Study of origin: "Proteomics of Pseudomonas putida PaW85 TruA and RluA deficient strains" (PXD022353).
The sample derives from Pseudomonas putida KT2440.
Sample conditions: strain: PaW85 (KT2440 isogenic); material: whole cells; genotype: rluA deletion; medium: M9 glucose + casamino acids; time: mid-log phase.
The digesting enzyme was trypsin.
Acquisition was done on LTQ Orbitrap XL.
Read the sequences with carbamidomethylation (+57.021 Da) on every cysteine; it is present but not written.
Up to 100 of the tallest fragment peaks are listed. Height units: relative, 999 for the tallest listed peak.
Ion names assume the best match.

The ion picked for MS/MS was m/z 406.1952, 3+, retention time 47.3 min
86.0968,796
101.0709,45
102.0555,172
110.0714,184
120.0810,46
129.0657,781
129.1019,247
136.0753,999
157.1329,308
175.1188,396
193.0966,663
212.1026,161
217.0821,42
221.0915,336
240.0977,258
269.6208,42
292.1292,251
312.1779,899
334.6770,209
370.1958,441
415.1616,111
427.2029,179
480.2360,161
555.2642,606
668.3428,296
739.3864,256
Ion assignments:
ion	m/z
Imm-L/I	86.0968
Imm-Q	101.0709
a1	102.0555
Imm-H	110.0714
Imm-Y	136.0753
y1	175.1188
internal GY-CO	193.0966
internal GY	221.0915
b2-H2O	240.0977
y4-NH3++	269.6208
internal GYA	292.1292
y2	312.1779
y5++	334.6770
y6++	370.1958
y3	427.2029
y8++	480.2360
y4	555.2642
y5	668.3428
y6	739.3864
Candidates, best first:
1. EQGYALQDHR (confidence 0.99)
Calculated monoisotopic mass: 1215.5632 Da; Explained intensity: 81%; Backbone bonds with an ion: 7 of 9; Neutral mass: 1215.564 Da; Order not fixed by the main ion series: E1-Q2, G3-Y4